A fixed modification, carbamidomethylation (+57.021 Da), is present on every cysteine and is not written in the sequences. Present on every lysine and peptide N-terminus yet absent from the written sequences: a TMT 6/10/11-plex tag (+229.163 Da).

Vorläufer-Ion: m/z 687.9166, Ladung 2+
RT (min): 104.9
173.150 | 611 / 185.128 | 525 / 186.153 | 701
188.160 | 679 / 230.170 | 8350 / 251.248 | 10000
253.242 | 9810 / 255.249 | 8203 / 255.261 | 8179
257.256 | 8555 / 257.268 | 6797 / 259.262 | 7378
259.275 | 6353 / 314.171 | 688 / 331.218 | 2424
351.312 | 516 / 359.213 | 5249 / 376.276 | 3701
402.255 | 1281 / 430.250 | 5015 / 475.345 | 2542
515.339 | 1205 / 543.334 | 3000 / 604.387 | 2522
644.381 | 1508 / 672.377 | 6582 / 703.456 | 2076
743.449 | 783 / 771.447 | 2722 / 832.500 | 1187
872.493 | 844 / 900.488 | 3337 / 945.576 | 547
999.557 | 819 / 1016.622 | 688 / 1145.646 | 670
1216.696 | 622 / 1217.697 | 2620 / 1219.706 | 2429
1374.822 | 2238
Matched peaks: 376.276 (y1), 475.345 (y2), 604.387 (y3), 703.456 (y4), 832.500 (y5), 945.576 (y6), 1016.622 (y7), 359.213 (b1), 430.250 (b2), 543.334 (b3), 672.377 (b4), 771.447 (b5), 900.488 (b6), 999.557 (b7), 331.218 (a1), 402.255 (a2), 515.339 (a3), 644.381 (a4), 743.449 (a5), 872.493 (a6), 1374.822 (precursor), 314.171 (int ALE), 230.170 (cleaved tag)
Suggested sequence: EALEVEVK
Certainty: 0.99
Mods: only the fixed ones
Mass error: +1.1 ppm
Backbone bonds with an ion: 7 of 7
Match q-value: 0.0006
From protein: Uncharacterized protein (MGAL_10B058600, A0A8B6F3H4)
Measured neutral mass: 1373.819 Da
Order not shown by the fragments: none

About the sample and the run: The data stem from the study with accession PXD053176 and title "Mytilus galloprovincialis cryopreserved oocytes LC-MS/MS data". Organism of origin: Mytilus galloprovincialis. Sample conditions: material: oocytes; multiplexed conditions: seawater control, DMSO 1.5 M, ethylene glycol 1.5 M, each cryoprotectant with flash freezing or monitored slow freezing; fraction: 2. Digestion: trypsin. These spectra were measured on LTQ Orbitrap Elite.